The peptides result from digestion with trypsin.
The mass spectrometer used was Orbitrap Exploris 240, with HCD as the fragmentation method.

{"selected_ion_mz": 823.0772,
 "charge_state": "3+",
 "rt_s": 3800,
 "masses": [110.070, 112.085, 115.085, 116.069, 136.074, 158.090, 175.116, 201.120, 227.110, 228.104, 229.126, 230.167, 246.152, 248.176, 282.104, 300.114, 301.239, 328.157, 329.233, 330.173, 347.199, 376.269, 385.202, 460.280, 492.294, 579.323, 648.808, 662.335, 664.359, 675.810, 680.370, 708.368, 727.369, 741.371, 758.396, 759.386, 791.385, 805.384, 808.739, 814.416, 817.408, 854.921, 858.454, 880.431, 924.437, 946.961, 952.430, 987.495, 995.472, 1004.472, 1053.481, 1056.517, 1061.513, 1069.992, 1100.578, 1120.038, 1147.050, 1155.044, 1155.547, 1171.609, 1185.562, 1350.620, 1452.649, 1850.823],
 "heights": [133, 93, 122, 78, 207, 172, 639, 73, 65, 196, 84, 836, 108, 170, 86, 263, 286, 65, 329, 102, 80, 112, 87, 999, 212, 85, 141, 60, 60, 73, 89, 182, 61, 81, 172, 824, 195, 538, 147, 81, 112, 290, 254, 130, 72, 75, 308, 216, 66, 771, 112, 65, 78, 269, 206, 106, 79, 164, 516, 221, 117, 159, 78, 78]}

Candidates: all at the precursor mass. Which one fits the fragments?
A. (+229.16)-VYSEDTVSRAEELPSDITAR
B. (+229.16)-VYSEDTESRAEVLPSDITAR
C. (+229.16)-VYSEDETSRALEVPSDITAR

C.

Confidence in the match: 0.99
Peak identities:
m/z 112.085: immonium R-NH3
m/z 136.074: immonium Y
m/z 158.090: y1-NH3
m/z 175.116: y1
m/z 229.126: y2-NH3
m/z 230.167: tag ion
m/z 246.152: y2
m/z 282.104: PSD-H2O internal
m/z 300.114: PSD internal
m/z 301.239: a1
m/z 329.233: b1
m/z 330.173: y3-NH3
m/z 347.199: y3
m/z 460.280: y4
m/z 492.294: b2
m/z 579.323: b3
m/z 648.808: b9^2
m/z 662.335: y6
m/z 664.359: y12^2
m/z 675.810: b10-NH3^2
m/z 680.370: a4
m/z 708.368: b4
m/z 741.371: y7-H2O
m/z 758.396: y14^2
m/z 759.386: y7
m/z 805.384: b12^2
m/z 854.921: b13^2
m/z 858.454: y8
m/z 880.431: y16^2
m/z 924.437: a6
m/z 946.961: b15^2
m/z 952.430: b6
m/z 987.495: y9
m/z 995.472: b16-H2O^2
m/z 1004.472: b16^2
m/z 1053.481: b7
m/z 1069.992: y19^2
m/z 1100.578: y10
m/z 1147.050: b19^2
m/z 1171.609: y11
m/z 1350.620: b10-NH3